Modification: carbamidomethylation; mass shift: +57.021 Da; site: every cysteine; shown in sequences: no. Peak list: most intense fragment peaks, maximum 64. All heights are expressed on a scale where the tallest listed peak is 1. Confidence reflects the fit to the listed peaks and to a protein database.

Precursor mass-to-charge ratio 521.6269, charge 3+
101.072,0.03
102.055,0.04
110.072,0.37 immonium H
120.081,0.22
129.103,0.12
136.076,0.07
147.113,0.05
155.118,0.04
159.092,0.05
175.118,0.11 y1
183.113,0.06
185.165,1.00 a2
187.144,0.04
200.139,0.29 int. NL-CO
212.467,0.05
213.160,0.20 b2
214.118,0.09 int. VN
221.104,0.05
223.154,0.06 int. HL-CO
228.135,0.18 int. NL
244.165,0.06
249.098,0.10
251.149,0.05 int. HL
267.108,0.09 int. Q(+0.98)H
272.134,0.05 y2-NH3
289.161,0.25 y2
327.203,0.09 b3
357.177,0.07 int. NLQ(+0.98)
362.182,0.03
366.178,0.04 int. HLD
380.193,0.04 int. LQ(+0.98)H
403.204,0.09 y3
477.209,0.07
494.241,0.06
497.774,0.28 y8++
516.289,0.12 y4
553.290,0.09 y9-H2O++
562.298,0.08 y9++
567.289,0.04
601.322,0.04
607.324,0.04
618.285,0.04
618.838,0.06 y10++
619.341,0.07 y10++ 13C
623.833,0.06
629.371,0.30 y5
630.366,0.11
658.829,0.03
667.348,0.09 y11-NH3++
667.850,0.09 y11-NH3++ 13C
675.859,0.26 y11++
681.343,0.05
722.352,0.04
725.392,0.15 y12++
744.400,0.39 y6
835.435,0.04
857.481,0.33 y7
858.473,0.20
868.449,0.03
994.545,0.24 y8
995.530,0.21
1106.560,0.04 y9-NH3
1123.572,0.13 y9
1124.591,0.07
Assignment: LVNLQ(+0.98)HLDLLNNR - 0.99
Modified residues: deamidation on Q5; Precursor error: +0.8 ppm; Backbone bonds with an ion: 12 of 12; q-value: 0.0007; Source protein: Leucine-rich repeat-containing protein 59 (Lrrc59, Q922Q8); Residues: 84-96; Taxon: Mus musculus; Precursor neutral mass: 1561.859 Da; Residues whose order the peaks leave open: none

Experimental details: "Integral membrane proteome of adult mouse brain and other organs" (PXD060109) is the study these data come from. Species sampled: Mus musculus. Experimental condition: genotype: wild type; material: intestine; extract: integral membrane fraction (carbonate-extracted); time: adult. Proteolytic enzyme: trypsin.